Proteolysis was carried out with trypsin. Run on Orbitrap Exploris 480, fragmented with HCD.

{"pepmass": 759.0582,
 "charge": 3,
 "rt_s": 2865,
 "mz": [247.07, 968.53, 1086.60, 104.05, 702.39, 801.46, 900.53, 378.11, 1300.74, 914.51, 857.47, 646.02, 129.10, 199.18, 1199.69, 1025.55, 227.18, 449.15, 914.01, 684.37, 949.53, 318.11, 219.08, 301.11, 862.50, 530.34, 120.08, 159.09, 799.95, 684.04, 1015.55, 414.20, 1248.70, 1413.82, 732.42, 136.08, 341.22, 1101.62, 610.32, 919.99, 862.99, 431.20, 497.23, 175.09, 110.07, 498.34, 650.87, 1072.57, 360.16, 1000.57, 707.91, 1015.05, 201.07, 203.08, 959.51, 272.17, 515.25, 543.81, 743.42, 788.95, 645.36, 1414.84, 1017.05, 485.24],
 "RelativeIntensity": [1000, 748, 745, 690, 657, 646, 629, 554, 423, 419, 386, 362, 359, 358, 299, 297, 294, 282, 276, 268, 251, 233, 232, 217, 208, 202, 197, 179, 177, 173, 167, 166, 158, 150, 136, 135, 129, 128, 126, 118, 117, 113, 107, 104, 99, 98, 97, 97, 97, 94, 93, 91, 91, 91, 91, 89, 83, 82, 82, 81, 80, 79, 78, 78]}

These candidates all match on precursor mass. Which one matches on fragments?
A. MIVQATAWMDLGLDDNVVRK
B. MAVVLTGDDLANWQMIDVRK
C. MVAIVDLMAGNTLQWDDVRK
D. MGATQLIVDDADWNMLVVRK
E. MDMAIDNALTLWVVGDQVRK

The answer is MDMAIDNALTLWVVGDQVRK, option E. Matched b and y ions per candidate: 2 for A, 2 for B, 1 for C, 1 for D and 20 for E.

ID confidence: 0.99
Fragment assignments: 247.07 [b2], 1086.60 [y9], 104.05 [immonium M], 702.39 [y6], 801.46 [y7], 900.53 [y8], 378.11 [b3], 1300.74 [y11], 914.51 [y16(2+) isotope], 857.47 [y15(2+)], 129.10 [y1-H2O], 1199.69 [y10], 449.15 [b4], 914.01 [y16(2+)], 949.53 [y17(2+)], 318.11 [internal DMA], 219.08 [a2], 301.11 [internal DNA], 530.34 [y4], 159.09 [immonium W], 799.95 [y14(2+)], 1015.55 [y18(2+) isotope], 414.20 [internal AIDN], 1413.82 [y12], 431.20 [internal DMAI], 175.09 [internal MA-CO], 650.87 [y11(2+)], 1072.57 [y19(2+)], 1015.05 [y18(2+)], 203.08 [internal MA], 543.81 [y9(2+)], 645.36 [y5]